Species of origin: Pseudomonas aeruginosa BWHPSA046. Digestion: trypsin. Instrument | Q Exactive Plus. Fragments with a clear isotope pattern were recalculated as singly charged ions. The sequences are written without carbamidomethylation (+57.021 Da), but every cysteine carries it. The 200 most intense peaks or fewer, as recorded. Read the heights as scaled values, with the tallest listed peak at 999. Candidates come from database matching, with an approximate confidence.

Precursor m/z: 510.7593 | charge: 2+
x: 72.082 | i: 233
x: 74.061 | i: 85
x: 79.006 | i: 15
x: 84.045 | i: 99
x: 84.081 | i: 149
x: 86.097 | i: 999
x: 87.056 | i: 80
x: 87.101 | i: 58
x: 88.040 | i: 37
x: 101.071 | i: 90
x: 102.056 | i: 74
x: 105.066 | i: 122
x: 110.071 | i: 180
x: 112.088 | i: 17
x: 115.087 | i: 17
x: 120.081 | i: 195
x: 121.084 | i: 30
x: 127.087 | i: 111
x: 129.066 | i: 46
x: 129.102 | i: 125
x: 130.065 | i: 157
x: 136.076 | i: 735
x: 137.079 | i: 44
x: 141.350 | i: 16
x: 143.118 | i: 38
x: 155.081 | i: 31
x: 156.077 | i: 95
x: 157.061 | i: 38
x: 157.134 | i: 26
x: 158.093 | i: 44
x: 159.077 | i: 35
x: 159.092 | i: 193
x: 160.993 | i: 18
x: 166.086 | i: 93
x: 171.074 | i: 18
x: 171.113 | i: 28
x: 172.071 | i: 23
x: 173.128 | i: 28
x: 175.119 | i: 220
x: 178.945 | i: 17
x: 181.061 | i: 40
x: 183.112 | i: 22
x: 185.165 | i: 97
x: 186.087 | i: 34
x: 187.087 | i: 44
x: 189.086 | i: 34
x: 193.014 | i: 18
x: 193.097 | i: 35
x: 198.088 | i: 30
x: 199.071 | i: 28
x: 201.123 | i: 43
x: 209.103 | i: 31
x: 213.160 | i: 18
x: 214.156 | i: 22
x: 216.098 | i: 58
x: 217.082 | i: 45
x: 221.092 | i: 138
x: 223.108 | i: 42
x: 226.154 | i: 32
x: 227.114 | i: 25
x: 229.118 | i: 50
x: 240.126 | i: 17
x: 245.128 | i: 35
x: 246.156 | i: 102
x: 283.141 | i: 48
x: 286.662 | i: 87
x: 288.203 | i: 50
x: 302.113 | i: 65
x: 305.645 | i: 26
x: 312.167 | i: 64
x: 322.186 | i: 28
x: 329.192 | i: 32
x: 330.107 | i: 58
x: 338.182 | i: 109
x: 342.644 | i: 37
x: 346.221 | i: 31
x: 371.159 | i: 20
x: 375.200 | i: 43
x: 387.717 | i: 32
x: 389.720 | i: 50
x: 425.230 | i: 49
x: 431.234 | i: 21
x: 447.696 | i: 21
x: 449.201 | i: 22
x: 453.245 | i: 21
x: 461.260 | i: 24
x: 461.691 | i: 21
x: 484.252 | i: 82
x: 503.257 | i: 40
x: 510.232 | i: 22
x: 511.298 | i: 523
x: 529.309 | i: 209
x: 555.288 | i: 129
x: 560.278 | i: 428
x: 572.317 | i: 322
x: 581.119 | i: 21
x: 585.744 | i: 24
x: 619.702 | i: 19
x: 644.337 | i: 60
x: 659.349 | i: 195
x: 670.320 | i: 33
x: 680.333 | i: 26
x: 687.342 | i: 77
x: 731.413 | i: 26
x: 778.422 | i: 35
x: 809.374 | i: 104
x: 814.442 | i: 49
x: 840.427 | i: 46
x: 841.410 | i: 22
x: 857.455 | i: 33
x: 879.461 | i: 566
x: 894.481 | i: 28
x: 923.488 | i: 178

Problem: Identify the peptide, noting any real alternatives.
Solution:
  YGIDPEK(carb)R, probability 90%

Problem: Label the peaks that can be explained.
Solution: 84.045 is immonium E-H2O, 86.097 is immonium L/I, 87.101 is immonium L/I iso1, 88.040 is immonium D, 102.056 is immonium E, 112.088 is immonium R-NH3, 136.076 is immonium Y, 137.079 is immonium Y iso1, 158.093 is y1-NH3, 175.119 is y1, 193.097 is a2, 221.092 is b2, 286.662 is y4^2+, 329.192 is y2-NH3, 346.221 is y2, 449.201 is b4, 555.288 is y4-NH3, 572.317 is y4, 670.320 is y5-NH3, 687.342 is y5, 840.427 is y7-NH3, 857.455 is y7

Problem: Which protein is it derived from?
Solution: Pyruvate dehydrogenase E1 component (aceE, Q59637), residues 870 to 877.

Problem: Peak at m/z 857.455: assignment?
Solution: The ion y7 gives the peak at m/z 857.455; it corresponds to the last 7 residues (GIDPEKR), charge 1+.

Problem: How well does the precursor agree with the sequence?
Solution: Theoretical m/z 510.7591; mass error +0.4 ppm.

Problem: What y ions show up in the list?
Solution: y1, y2, y4, y5 and y7.